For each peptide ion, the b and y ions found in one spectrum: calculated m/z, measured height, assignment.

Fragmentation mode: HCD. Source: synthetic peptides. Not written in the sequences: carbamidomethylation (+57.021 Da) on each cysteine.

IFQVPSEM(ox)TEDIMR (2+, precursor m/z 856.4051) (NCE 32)
peak 175.119 8 "y1"
peak 261.160 31 "b2"
peak 389.218 83 "b3"
peak 419.243 14 "y3"
peak 488.287 7 "b4"
peak 534.270 4 "y4"
peak 612.765 31 "y10++"
peak 764.361 5 "y6"
peak 1040.439 3 "y8"
peak 1127.471 8 "y9"
peak 1224.524 100 "y10"
peak 1323.592 13 "y11"

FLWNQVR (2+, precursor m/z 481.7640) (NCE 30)
peak 175.119 6 "y1"
peak 261.160 9 "b2"
peak 274.187 3 "y2"
peak 351.688 3 "y5++"
peak 402.246 6 "y3"
peak 408.230 1 "y6++"
peak 447.239 1 "b3"
peak 516.289 29 "y4"
peak 561.282 1 "b4"
peak 702.368 100 "y5"
peak 815.452 11 "y6"

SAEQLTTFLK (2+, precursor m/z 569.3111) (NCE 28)
peak 147.113 28 "y1"
peak 159.076 100 "b2"
peak 260.197 19 "y2"
peak 288.119 35 "b3"
peak 305.184 1 "y5++"
peak 361.726 4 "y6++"
peak 407.265 22 "y3"
peak 416.178 20 "b4"
peak 425.755 6 "y7++"
peak 490.277 18 "y8++"
peak 508.313 39 "y4"
peak 525.795 5 "y9++"
peak 529.262 11 "b5"
peak 609.361 85 "y5"
peak 630.309 3 "b6"
peak 722.445 66 "y6"
peak 731.357 1 "b7"
peak 850.503 47 "y7"
peak 878.425 1 "b8"
peak 979.546 41 "y8"
peak 991.509 1 "b9"
peak 1050.583 2 "y9"

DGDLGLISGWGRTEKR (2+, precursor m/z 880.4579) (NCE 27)
peak 175.119 30 "y1"
peak 288.083 2 "b3"
peak 303.214 31 "y2"
peak 458.188 3 "b5"
peak 538.783 2 "y9++"
peak 571.272 4 "b6"
peak 680.378 3 "y12++"
peak 736.920 85 "y13++"
peak 794.434 3 "y14++"
peak 822.944 100 "y15++"
peak 1457.702 4 "b14"
peak 1585.797 3 "b15"

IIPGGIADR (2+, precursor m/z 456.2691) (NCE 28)
peak 175.119 3 "y1"
peak 227.175 7 "b2"
peak 290.146 1 "y2"
peak 343.185 100 "y7++"
peak 361.183 2 "y3"
peak 474.267 1 "y4"
peak 531.289 5 "y5"
peak 588.310 13 "y6"
peak 685.363 42 "y7"

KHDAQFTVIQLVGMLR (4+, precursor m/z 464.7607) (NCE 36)
peak 175.119 25 "y1"
peak 288.203 5 "y2"
peak 414.704 12 "b7++"
peak 419.243 4 "y3"
peak 464.238 17 "b8++"
peak 465.284 8 "y8++"
peak 476.265 100 "y4"
peak 575.333 40 "y5"
peak 688.417 21 "y6"
peak 727.352 6 "b6"
peak 828.400 13 "b7"
peak 927.468 31 "b8"
peak 1040.552 5 "b9"

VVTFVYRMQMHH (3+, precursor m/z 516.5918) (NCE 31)
peak 156.077 79 "y1"
peak 199.144 30 "b2"
peak 293.136 7 "y2"
peak 300.192 4 "b3"
peak 420.192 1 "y6++"
peak 424.176 3 "y3"
peak 447.260 1 "b4"
peak 501.723 7 "y7++"
peak 551.258 17 "y8++"
peak 624.792 18 "y9++"
peak 675.316 100 "y10++"
peak 683.275 2 "y5"
peak 696.849 1 "b11++"
peak 724.850 17 "y11++"
peak 839.376 1 "y6"
peak 1002.440 2 "y7"
peak 1101.508 2 "y8"